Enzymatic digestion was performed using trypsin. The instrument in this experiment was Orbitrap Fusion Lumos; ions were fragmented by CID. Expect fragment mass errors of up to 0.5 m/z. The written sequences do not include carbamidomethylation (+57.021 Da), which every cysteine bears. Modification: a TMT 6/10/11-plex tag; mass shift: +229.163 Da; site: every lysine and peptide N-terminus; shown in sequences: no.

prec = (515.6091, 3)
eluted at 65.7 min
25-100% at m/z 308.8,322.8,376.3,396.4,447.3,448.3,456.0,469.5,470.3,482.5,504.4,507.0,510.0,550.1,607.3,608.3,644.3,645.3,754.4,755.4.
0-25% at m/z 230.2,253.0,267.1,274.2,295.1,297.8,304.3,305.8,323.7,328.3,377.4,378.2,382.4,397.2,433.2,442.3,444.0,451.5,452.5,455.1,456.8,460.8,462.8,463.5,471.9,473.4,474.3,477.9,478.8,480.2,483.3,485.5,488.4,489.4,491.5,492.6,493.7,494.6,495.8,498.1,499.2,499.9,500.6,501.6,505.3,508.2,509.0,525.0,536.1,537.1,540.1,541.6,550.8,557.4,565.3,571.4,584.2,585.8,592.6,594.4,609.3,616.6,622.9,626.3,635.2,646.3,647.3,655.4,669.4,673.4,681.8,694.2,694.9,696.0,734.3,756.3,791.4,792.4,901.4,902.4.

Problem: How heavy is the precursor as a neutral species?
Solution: 1543.805 Da = 3 × (m/z − 1.00728).

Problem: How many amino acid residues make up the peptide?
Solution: Residues: 8.

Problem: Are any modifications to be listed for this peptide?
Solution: Modifications to report: none.

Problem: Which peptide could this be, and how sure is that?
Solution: NYHFFCAK
Confidence: 0.98

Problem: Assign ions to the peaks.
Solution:
376.3,y(1)
447.3,y(2)
607.3,y(3)
304.3,y(3)++
754.4,y(4)
901.4,y(5)
451.5,y(5)++
644.3,b(3)
322.8,b(3)++
791.4,b(4)
396.4,b(4)++
550.1,b(6)++
626.3,b(3)-H2O

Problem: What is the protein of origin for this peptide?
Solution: PHD finger protein 11 (PHF11, Q9UIL8), residues 130 to 137.

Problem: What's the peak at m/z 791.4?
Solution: m/z 791.4 is identified as b(4), representing the first 4 residues (NYHF), charge 1+.